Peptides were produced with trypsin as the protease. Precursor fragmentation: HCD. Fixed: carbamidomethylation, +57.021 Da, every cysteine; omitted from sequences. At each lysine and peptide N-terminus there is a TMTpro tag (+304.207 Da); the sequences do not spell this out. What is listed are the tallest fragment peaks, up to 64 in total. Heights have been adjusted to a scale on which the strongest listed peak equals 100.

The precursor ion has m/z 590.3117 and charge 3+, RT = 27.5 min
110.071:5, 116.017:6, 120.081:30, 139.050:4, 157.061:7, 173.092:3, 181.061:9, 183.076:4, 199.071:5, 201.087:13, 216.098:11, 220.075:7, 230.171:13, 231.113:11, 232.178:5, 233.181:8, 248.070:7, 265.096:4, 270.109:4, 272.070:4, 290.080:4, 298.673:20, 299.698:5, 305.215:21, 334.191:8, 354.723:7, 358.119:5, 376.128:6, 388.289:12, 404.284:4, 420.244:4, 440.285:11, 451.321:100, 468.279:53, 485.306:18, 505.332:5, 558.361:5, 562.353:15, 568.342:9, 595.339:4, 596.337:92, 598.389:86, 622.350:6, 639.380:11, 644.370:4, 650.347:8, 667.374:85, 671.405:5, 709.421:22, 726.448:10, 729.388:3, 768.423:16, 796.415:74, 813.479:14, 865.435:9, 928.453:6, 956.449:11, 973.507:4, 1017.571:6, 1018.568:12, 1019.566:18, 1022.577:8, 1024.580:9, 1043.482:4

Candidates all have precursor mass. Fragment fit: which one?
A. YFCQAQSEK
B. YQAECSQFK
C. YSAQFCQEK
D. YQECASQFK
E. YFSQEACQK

(B)

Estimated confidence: 99%
Marked peaks:
  120.081 imm(F)
  173.092 int(AE-CO)
  183.076 int(AE-H2O)
  201.087 int(AE)
  216.098 int(SQ)
  220.075 int(CS-CO)
  248.070 int(CS)
  272.070 int(EC-H2O)
  290.080 int(EC)
  299.698 y2++
  305.215 cleaved tag
  358.119 int(CSQ-H2O)
  376.128 int(CSQ)
  440.285 a1+
  451.321 y1+
  468.279 b1+
  568.342 a2+
  596.337 b2+
  598.389 y2+
  639.380 a3+
  650.347 b3-NH3+
  667.374 b3+
  709.421 y3-NH3+
  726.448 y3+
  768.423 a4+
  796.415 b4+
  813.479 y4+
  928.453 a5+
  956.449 b5+
  973.507 y5+
  1043.482 b6+